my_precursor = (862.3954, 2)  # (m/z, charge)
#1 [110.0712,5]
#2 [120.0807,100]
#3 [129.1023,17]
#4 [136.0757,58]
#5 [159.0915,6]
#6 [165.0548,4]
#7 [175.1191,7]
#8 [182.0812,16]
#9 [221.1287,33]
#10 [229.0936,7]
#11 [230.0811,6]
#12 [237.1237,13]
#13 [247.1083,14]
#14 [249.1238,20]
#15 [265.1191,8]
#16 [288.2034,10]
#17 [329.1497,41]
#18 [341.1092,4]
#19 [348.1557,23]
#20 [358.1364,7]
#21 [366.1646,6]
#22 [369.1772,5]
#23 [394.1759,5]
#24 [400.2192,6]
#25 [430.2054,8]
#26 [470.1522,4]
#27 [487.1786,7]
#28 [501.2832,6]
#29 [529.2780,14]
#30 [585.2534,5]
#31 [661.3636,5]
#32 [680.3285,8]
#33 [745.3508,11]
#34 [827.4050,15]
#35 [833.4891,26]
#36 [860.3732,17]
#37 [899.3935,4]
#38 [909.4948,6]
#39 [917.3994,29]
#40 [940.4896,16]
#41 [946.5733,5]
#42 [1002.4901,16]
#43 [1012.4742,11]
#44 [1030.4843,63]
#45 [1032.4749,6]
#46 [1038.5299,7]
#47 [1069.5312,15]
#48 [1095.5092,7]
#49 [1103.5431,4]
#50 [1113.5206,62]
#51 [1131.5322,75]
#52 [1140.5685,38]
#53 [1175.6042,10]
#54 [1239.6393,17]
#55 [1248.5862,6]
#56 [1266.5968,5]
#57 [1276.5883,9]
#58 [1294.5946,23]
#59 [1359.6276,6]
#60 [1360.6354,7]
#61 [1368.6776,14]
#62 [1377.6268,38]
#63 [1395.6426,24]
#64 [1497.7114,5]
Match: KWDVSEDGLTYTFY [99%]
Explained intensity: 70%; Order taken from the database: K1-D3, S5-E6
Explained peaks:
  182.0812 y1
  329.1497 y2
  430.2054 b3
  529.2780 b4
  745.3508 b6
  860.3732 b7
  917.3994 b8
  1030.4843 b9
  1131.5322 b10
  1294.5946 b11
  1395.6426 b12
  899.3935 b8-H2O
  1012.4742 b9-H2O
  1113.5206 b10-H2O
  1276.5883 b11-H2O
  1377.6268 b12-H2O
  501.2832 a4
  1002.4901 a9
  1103.5431 a10
  1266.5968 a11
  221.1287 int(TF-CO)
  237.1237 int(TY-CO)
  247.1083 int(TY-H2O)
  249.1238 int(TF)
  265.1191 int(TY)
  348.1557 int(TYT-H2O)
  366.1646 int(TYT)
  120.0807 imm. F
  136.0757 imm. Y
  159.0915 imm. W

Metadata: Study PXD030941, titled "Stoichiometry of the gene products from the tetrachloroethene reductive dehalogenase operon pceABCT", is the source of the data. The proteins were cleaved with trypsin. Run on Orbitrap Exploris 480.